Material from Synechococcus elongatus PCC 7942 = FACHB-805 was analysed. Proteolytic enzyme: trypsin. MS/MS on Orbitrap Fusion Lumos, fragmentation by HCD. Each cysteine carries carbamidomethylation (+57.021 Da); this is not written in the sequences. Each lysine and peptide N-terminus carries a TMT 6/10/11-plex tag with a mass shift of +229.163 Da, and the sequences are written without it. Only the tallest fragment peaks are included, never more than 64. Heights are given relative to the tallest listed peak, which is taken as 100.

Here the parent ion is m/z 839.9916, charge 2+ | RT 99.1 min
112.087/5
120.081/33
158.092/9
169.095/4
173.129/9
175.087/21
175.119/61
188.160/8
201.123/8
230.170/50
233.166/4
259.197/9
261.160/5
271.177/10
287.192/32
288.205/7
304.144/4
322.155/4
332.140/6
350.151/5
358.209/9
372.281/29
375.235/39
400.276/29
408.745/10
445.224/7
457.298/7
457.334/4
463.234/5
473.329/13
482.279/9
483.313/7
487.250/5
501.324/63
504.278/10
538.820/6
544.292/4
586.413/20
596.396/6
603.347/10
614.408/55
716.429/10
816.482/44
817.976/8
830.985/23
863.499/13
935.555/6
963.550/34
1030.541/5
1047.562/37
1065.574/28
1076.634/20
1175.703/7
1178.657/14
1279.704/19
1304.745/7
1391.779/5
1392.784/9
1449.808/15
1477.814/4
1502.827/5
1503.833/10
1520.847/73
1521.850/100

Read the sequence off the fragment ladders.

Precursor m/z 839.9916, charge 2+, neutral mass 1677.969 Da.

Starting from water plus a proton (19.018), the y series reads from the C-terminus:
y1 175.119: +156.101 = R
y2 288.205: +113.086 = L/I
y3 375.235: +87.030 = S
y4 504.278: +129.043 = E
y5 603.347: +99.069 = V
y6 716.429: +113.082 = L/I
y7 863.499: +147.070 = F
y? 1065.574: +202.075 = maybe A + M, or D + S; order not shown
y? 1178.657: +113.083 = L/I
y? 1279.704: +101.047 = T
y? 1392.784: +113.080 = L/I
Interval from the last y ion to the full peptide (MH+): 286.19 = G with the terminal +229.16

b fragments, read from the N-terminus, starting with one proton (1.007):
b1 287.192: +286.185 = G with the terminal +229.16
b2 400.276: +113.084 = L/I
b3 501.324: +101.048 = T
b4 614.408: +113.084 = L/I
b? 816.482: +202.074 = maybe A + M, or D + S; order not shown
b? 963.550: +147.068 = F
b? 1076.634: +113.084 = L/I
b? 1175.703: +99.069 = V
b? 1304.745: +129.042 = E
b? 1391.779: +87.034 = S
MH+ - H2O - last b ion: 269.19 = maybe L/I + R; order not shown

Sequence with mass gaps: GLTL[gap 202.074]FLVESLR. Each L may be isoleucine.

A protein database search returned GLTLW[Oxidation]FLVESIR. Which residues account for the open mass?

202.074 = W[Oxidation] (calculated 202.074)
Calculated mass 1677.966 Da; observed 1677.969 Da.

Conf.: 90%
Matched peaks: {"y1": 175.119, "y2": 288.205, "y3": 375.235, "y4": 504.278, "y5": 603.347, "y6": 716.429, "y7": 863.499, "y8": 1065.574, "y9": 1178.657, "y10": 1279.704, "y11": 1392.784, "b1": 287.192, "b2": 400.276, "b3": 501.324, "b4": 614.408, "b5": 816.482, "b6": 963.550, "b7": 1076.634, "b8": 1175.703, "b9": 1304.745, "b10": 1391.779, "y1-NH3": 158.092, "y2-NH3": 271.177, "y3-NH3": 358.209, "y4-NH3": 487.250, "y8-H2O": 1047.562, "b3-H2O": 483.313, "b4-H2O": 596.396, "a1": 259.197, "a2": 372.281, "a3": 473.329, "a4": 586.413, "a6": 935.555, "p-H2O(2+)": 830.985, "internal SI-CO": 173.129, "internal SI": 201.123, "internal FL-CO": 233.166, "internal FL": 261.160, "internal W[Oxidation]F-CO": 322.155, "internal W[Oxidation]F": 350.151, "internal LW[Oxidation]F": 463.234, "R-NH3 immonium": 112.087, "F immonium": 120.081, "tag ion": 230.170}